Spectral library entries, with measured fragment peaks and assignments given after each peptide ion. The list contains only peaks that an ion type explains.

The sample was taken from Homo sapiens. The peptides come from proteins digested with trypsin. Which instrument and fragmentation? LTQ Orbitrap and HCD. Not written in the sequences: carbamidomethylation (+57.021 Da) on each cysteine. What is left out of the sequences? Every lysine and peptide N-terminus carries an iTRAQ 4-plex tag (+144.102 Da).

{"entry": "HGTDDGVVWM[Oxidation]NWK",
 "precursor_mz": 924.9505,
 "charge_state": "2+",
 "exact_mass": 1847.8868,
 "peak_list": [[145.109,28,"tag ion"],[159.091,12,"imm(W)"],[291.215,100,"y(1)"],[422.223,9,"b(3)-18"],[460.265,11,"y(2)-17"],[477.294,80,"y(2)"],[555.263,43,"b(4)"],[574.309,10,"y(3)-17"],[591.337,38,"y(3)"],[670.291,60,"b(5)"],[674.376,44,"y(4)-64"],[727.312,23,"b(6)"],[738.373,9,"y(4)"],[798.387,15,"a(7)"],[826.379,16,"b(7)"],[860.454,11,"y(5)-64"]]}
Confidence: 99%